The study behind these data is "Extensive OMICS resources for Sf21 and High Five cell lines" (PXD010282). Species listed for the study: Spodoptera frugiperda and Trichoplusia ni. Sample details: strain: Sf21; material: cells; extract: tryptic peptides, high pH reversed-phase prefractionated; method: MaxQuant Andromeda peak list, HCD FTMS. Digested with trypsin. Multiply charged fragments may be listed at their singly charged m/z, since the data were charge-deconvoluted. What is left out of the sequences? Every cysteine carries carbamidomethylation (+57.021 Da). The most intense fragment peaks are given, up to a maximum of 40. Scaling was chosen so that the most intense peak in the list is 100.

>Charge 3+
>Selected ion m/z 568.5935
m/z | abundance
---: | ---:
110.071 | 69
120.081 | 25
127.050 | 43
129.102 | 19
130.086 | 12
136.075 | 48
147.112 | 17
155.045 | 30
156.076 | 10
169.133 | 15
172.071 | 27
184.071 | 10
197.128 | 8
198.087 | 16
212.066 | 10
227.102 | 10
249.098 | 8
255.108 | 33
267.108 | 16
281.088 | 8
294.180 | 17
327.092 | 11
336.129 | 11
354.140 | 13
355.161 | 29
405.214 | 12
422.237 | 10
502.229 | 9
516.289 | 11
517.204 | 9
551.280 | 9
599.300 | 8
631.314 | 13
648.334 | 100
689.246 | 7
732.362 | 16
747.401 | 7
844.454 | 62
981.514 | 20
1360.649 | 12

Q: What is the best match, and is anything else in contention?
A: GNGDYSEHPVPEQFK
Probability: 0.99
Next best: none

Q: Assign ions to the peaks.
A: 648.334 -> y5 | 110.071 -> imm. H | 844.454 -> y7 | 136.075 -> imm. Y | 155.045 -> b2-NH3 | 355.161 -> internal-PEQ | 172.071 -> b2 | 120.081 -> imm. F | 981.514 -> y8 | 129.102 -> y1-H2O | 147.112 -> y1 | 294.180 -> y2 | 267.108 -> internal-EH | 169.133 -> internal-PV-CO | 354.140 -> internal-SEH | 130.086 -> y1-NH3 | 405.214 -> y3-NH3 | 1360.649 -> y11 | 327.092 -> b4-NH3 | 336.129 -> internal-SEH-H2O | 212.066 -> b3-NH3 | 422.237 -> y3 | 227.102 -> internal-PE | 502.229 -> internal-PEQF | 517.204 -> internal-YSEH | 551.280 -> y4 | 249.098 -> internal-EH-H2O | 599.300 -> y10 2+ | 197.128 -> internal-PV | 747.401 -> y6

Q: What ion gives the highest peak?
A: The peak at m/z 648.334 belongs to y5, i.e. the last 5 residues (PEQFK), charge 1+.

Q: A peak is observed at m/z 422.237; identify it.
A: m/z 422.237 represents y3, namely the last 3 residues (QFK), charge 1+.

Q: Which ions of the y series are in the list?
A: y1, y2, y3, y4, y5, y6, y7, y8, y10 and y11.

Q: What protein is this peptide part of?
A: Adenylyl cyclase-associated protein (LOC118271515, A0A9R0D7G0, Spodoptera frugiperda), residues 726 to 740 (not unique: other genes encoding it, 1).